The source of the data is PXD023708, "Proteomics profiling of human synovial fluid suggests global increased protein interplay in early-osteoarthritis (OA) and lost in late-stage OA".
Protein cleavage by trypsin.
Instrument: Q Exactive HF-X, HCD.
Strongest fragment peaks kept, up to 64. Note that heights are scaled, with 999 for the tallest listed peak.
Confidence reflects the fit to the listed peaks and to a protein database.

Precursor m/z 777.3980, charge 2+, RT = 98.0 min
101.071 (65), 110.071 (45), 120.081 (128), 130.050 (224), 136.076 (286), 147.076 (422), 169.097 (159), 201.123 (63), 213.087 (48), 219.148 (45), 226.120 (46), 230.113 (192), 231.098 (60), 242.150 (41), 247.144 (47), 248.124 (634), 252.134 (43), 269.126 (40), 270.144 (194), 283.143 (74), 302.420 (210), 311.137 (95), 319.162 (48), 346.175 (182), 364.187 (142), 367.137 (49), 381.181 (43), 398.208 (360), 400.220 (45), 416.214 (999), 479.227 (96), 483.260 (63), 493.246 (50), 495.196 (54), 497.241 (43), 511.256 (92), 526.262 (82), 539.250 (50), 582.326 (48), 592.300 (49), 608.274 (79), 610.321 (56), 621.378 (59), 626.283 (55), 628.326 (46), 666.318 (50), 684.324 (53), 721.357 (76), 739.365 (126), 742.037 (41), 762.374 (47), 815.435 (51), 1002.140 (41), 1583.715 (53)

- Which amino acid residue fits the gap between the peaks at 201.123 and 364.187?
  gap=163.064; residue=tyrosine (Y); residue mass=163.063

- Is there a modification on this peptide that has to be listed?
  None.

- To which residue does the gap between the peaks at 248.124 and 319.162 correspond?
  The residue mass of alanine (A) is 71.037, which matches the gap of 71.038.

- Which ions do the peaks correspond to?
  416.214 → y4
248.124 → y2
147.076 → y1
136.076 → imm. Y
130.050 → y1-NH3
270.144 → int. PAT
230.113 → y2-H2O
346.175 → b3-H2O
169.097 → int. PA
364.187 → b3
120.081 → imm. F
739.365 → b6
311.137 → int. YF
511.256 → b4
526.262 → y5-H2O
721.357 → b6-H2O
283.143 → int. YF-CO
101.071 → imm. Q
201.123 → b2
483.260 → a4
231.098 → y2-NH3
610.321 → b5
493.246 → b4-H2O
539.250 → int. YFVE
319.162 → y3
582.326 → a5
247.144 → int. FV
226.120 → int. QP
400.220 → int. LGTQ
219.148 → int. FV-CO
497.241 → int. SYFV
252.134 → int. PAT-H2O

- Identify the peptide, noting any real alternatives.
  {"LSYFVELGTQPATQ": 0.99}

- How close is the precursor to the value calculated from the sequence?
  Expected m/z 777.3959; deviation +2.7 ppm.

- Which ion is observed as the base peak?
  The ion y4 gives the peak at m/z 416.214; it corresponds to the last 4 residues (PATQ), charge 1+.

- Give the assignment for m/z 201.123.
  The peak at m/z 201.123 is b2: the first 2 residues (LS), charge 1+.